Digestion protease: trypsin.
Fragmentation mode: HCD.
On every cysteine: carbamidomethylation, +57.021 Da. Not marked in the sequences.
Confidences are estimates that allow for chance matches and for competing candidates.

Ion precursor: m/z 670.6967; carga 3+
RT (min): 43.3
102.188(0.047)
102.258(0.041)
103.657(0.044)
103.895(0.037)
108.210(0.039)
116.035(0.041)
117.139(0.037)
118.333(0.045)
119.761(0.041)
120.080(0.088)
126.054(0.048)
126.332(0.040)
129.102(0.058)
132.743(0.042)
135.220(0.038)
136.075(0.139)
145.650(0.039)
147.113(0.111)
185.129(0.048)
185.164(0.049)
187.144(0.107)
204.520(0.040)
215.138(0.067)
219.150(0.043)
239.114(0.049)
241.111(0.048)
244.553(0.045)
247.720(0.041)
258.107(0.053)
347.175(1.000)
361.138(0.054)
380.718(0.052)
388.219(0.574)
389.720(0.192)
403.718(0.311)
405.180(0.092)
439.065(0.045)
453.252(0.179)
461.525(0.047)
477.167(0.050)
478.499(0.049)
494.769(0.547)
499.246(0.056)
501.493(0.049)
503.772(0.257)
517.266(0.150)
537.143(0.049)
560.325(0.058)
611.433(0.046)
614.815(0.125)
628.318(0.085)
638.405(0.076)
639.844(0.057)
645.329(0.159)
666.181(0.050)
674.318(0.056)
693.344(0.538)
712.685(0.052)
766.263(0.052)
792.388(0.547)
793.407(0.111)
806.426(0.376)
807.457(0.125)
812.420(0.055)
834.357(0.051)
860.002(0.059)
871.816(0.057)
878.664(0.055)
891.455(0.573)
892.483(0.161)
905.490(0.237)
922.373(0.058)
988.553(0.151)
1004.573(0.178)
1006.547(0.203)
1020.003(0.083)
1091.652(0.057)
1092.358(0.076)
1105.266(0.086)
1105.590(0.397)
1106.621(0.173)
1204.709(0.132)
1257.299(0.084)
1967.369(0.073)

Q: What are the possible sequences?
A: RHIGNDIVTIVFQEPGSK
Confidence: very strong, 99%

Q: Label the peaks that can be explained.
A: b6^2 (347.175) | y4 (388.219) | y8 (891.455) | b9-H2O^2 (494.769) | y7 (792.388) | b6 (693.344) | y10 (1105.590) | b7 (806.426) | b7^2 (403.718) | b9^2 (503.772) | b8 (905.490) | b9 (1006.547) | b8^2 (453.252) | y6 (645.329) | y5 (517.266) | y15-H2O^2 (793.407) | y1 (147.113) | internal TI-CO (187.144) | internal FQE (405.180) | immonium F (120.080) | internal TI (215.138) | b10^2 (560.325) | y1-H2O (129.102) | y5-H2O (499.246) | internal QE (258.107)

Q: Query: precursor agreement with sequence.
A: The calculated m/z equals 670.6971; accordingly, the error equals -0.6 ppm.

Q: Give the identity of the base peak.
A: m/z: 347.175 | Ion: b6^2 | Description: the first 6 residues (RHIGND), charge 2+

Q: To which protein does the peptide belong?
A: Signal-induced proliferation-associated protein 1 (SIPA1, Q96FS4), residues 426 to 443.